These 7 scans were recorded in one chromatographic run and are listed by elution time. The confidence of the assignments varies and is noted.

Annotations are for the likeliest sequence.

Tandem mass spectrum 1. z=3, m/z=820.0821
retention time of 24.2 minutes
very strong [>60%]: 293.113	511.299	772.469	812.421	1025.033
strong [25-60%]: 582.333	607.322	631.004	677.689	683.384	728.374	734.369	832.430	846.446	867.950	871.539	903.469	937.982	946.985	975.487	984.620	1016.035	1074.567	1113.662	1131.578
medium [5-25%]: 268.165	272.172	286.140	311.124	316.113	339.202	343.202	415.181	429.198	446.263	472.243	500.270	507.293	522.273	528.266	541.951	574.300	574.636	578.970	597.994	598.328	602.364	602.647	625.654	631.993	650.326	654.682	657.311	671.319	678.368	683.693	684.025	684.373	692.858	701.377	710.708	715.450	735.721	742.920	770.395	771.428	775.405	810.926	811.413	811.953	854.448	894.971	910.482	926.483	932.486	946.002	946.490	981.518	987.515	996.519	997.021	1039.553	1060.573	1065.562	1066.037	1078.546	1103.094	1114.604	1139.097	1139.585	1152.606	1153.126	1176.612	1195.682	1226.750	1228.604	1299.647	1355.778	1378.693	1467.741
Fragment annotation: 311.124: y(2) | 1228.604: b(12) | 1299.647: b(13) | 650.326: b(13) 2+ | 1467.741: b(15) | 734.369: b(15) 2+ | 832.430: b(17) 2+ | 867.950: b(18) 2+ | 903.469: b(19) 2+ | 946.985: b(20) 2+ | 996.519: b(21) 2+ | 1025.033: b(22) 2+ | 1074.567: b(23) 2+ | 1139.097: b(24) 2+ | 293.113: y(2)-H2O | 1378.693: b(14)-H2O | 937.982: b(20)-H2O 2+ | 987.515: b(21)-H2O 2+ | 1016.035: b(22)-H2O 2+ | 1065.562: b(23)-H2O 2+ | 268.165: APV internal | 286.140: GVE internal | 339.202: APVA internal | 429.198: PETT internal | 507.293: PAPVAA internal | 997.021: b(21) 2+ iso1
Hits:
- GQGPETTIVHHAAPAPVAASVGVEY | strong

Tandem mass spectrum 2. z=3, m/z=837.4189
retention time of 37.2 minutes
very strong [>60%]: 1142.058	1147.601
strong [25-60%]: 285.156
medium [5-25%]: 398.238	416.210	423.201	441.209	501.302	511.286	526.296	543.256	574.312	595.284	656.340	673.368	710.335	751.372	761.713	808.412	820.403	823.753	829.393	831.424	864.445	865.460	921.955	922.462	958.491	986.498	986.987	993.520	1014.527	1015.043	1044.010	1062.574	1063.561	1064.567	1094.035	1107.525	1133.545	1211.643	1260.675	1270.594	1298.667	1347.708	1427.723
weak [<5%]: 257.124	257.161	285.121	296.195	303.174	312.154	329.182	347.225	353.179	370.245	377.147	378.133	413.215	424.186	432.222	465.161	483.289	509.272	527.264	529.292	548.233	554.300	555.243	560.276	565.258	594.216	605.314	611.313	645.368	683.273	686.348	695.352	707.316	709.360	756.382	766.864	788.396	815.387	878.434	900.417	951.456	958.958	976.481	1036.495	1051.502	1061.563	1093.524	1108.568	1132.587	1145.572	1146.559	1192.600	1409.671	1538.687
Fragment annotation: 303.174: y(3) | 432.222: y(4) | 595.284: y(5) | 751.372: y(7) | 864.445: y(8) | 565.258: y(10) 2+ | 808.412: y(14) 2+ | 921.955: y(16) 2+ | 986.498: y(17) 2+ | 1044.010: y(18) 2+ | 1093.524: y(19) 2+ | 1142.058: y(20) 2+ | 761.713: y(20) 3+ | 1133.545: y(20)-NH3 2+ | 878.434: b(8)-NH3 | 831.424: precursor-H2O 3+ | 296.195: VPV internal | 312.154: PVD internal | 922.462: y(16) 2+ iso1 | 1094.035: y(19) 2+ iso1
Hits:
- QVPVDENLPLIYNELGVYEGAR + a sodium ion in place of a proton (+21.982 Da) (site open) | strong

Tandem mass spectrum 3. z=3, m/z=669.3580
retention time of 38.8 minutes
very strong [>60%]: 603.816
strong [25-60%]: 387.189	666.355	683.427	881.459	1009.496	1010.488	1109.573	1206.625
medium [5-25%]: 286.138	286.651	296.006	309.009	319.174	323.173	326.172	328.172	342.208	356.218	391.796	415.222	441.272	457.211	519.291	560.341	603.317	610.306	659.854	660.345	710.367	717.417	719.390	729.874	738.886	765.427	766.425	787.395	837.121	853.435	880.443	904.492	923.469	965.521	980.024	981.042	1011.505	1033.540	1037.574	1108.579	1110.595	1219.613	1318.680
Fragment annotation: 904.492: b(8) | 1033.540: b(9) | 1219.613: b(10) | 610.306: b(10) 2+ | 1318.680: b(11) | 659.854: b(11) 2+ | 710.367: b(12) 2+ | 738.886: b(13) 2+ | 729.874: b(13)-H2O 2+
Hits:
- LQVEHPVTEWVTGLDLVA | moderate

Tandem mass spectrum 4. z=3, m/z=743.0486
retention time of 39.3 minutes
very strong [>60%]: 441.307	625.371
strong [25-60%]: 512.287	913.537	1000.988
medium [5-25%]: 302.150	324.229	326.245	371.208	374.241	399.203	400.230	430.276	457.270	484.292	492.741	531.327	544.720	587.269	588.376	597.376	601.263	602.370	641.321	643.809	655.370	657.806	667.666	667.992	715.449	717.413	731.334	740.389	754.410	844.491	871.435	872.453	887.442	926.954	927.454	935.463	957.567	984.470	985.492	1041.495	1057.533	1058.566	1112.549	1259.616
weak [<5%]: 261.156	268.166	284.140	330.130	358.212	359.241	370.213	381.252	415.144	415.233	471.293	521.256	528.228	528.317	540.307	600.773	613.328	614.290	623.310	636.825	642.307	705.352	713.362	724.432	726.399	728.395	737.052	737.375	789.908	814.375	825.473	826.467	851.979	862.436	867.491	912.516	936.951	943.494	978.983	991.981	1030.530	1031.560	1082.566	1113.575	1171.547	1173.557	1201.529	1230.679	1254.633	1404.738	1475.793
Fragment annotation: 261.156: y(3) | 374.241: y(4) | 717.413: y(7) | 913.537: y(9) | 457.270: y(9) 2+ | 789.908: y(15) 2+ | 871.435: y(16) 2+ | 935.463: y(17) 2+ | 1000.988: y(18) 2+ | 1057.533: y(19) 2+ | 705.352: y(19) 3+ | 358.212: b(3) | 1201.529: b(10) | 400.230: y(8)-NH3 2+ | 862.436: y(16)-H2O 2+ | 926.954: y(17)-NH3 2+ | 991.981: y(18)-H2O 2+ | 737.052: precursor-H2O 3+ | 737.375: precursor-NH3 3+ | 927.454: y(17)-NH3 2+ iso1
Hits:
- LIMQYASENLIPVTLELGGK, carrying a calcium ion in place of two protons (+37.947 Da) at an undetermined site | strong

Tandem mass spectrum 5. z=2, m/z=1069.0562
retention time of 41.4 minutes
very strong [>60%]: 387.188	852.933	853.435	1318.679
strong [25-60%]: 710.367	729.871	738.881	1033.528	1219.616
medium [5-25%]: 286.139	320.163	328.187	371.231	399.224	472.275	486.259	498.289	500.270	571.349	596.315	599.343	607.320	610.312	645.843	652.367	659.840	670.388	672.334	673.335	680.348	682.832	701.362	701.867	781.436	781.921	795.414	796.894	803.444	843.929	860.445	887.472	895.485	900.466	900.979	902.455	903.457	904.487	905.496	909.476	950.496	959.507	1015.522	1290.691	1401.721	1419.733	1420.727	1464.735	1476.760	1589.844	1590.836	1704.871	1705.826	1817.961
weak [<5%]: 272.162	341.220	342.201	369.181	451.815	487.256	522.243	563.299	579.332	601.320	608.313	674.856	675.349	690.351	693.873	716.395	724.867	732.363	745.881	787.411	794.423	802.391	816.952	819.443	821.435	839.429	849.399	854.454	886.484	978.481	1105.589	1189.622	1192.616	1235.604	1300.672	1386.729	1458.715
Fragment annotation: 320.163: y(3) | 819.443: y(8) | 341.220: b(3) | 607.320: b(5) | 803.444: b(7) | 904.487: b(8) | 1033.528: b(9) | 1219.616: b(10) | 610.312: b(10) 2+ | 1318.679: b(11) | 659.840: b(11) 2+ | 1419.733: b(12) | 710.367: b(12) 2+ | 1476.760: b(13) | 738.881: b(13) 2+ | 1589.844: b(14) | 795.414: b(14) 2+ | 1704.871: b(15) | 852.933: b(15) 2+ | 1817.961: b(16) | 909.476: b(16) 2+ | 886.484: b(8)-H2O | 887.472: b(8)-NH3 | 1015.522: b(9)-H2O | 1300.672: b(11)-H2O | 1401.721: b(12)-H2O | 701.362: b(12)-H2O 2+ | 701.867: b(12)-NH3 2+ | 1458.715: b(13)-H2O | 729.871: b(13)-H2O 2+ | 843.929: b(15)-H2O 2+ | 900.466: b(16)-H2O 2+ | 900.979: b(16)-NH3 2+ | 950.496: b(17)-NH3 2+ | 1290.691: a(11) | 272.162: TGL internal | 286.139: GLD internal | 328.187: DLV internal | 342.201: LDL internal | 371.231: VTGL internal | 387.188: TGLD internal | 399.224: GLDL internal | 853.435: b(15) 2+ iso1 | 1420.727: b(12) iso1 | 1590.836: b(14) iso1
Hits:
- LQVEHPVTEWVTGLDLVAM | very strong

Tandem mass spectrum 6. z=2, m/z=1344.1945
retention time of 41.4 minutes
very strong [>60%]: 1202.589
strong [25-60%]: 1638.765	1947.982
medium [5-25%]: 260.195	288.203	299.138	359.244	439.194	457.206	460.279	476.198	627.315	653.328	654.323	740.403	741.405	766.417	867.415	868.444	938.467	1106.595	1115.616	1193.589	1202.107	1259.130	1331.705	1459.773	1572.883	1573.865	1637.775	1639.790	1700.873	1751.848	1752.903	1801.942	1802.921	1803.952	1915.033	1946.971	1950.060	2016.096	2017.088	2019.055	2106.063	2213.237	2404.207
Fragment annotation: 288.203: y(2) | 359.244: y(3) | 1115.616: y(10) | 1331.705: y(12) | 1459.773: y(13) | 1700.873: y(15) | 1801.942: y(16) | 1915.033: y(17) | 2016.096: y(18) | 1106.595: y(20) 2+ | 476.198: b(5) | 868.444: b(9)-H2O | 2017.088: y(18) iso1
Hits:
- TDTSAPVTITQIQSEAELMQALAIR | strong

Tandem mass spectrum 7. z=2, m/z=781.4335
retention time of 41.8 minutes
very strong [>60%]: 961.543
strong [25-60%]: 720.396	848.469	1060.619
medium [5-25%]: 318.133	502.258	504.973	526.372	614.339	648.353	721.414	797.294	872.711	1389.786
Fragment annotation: 648.353: y(5) | 848.469: y(7) | 961.543: y(8) | 1060.619: y(9) | 1389.786: y(12) | 502.258: b(5)
Hits:
- TATDLVLTVTQMLR | strong

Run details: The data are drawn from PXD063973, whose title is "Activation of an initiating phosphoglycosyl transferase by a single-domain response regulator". The sample was taken from Myxococcus xanthus DK 1622. Experimental condition: strain: DK1622 background; material: cells. Enzymatic digestion was performed using trypsin. Fragmentation was carried out by HCD, with Orbitrap Exploris 480 as the instrument.